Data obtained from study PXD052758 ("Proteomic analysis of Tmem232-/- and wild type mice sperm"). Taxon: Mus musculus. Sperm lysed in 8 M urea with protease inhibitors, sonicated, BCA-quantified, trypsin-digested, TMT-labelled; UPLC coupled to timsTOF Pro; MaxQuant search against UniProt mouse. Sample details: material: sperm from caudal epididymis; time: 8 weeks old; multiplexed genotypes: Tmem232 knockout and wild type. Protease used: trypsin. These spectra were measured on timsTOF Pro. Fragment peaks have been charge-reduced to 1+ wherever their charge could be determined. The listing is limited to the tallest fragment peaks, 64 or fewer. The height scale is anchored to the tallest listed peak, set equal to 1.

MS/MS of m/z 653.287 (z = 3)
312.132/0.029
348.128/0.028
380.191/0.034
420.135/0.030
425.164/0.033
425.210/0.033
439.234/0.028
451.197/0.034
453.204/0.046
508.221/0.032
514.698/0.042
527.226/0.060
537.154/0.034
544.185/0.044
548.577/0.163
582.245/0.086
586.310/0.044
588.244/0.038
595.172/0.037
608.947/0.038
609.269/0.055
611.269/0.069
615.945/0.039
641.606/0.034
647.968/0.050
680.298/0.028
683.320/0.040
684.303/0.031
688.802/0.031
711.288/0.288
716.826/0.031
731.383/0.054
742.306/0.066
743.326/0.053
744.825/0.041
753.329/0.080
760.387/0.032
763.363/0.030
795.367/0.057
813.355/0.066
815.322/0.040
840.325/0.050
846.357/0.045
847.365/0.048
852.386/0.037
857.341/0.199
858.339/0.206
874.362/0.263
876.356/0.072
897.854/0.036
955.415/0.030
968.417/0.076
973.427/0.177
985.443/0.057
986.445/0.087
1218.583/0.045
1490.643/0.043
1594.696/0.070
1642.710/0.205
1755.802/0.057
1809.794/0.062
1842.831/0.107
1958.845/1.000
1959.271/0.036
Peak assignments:
  711.288 b(6)
  874.362 b(7)
  858.339 y(7) isotope
  1642.710 y(13)
  857.341 y(7)
  973.427 b(8)
  1842.831 y(15)
  582.245 b(5)
  753.329 y(12) 2+
  968.417 y(8)-NH3
  1594.696 b(13)
  742.306 y(6)
  813.355 y(13)-NH3 2+
  527.226 y(4)
  1755.802 y(14)
  985.443 y(8)
  840.325 y(7)-NH3
  847.365 a(7) isotope
  453.204 b(4)
  846.357 a(7)
  744.825 y(12)-NH3 2+
  897.854 b(15)-NH3 2+
  380.191 int LHE
  425.210 a(4)
  688.802 y(11) 2+
  955.415 b(8)-H2O
  680.298 y(11)-NH3 2+
Top hit: DSLHEEYVKDNTYC[+57.0215]GK
Estimated probability: 99%
PTMs: carbamidomethylation on C14
Monoisotopic mass: 1956.8524 Da
Bond coverage: 12 of 15
Source protein: Disintegrin and metalloproteinase domain-containing protein 1b (Adam1b, Q8R534)
Residues: 601-616
Species: Mus musculus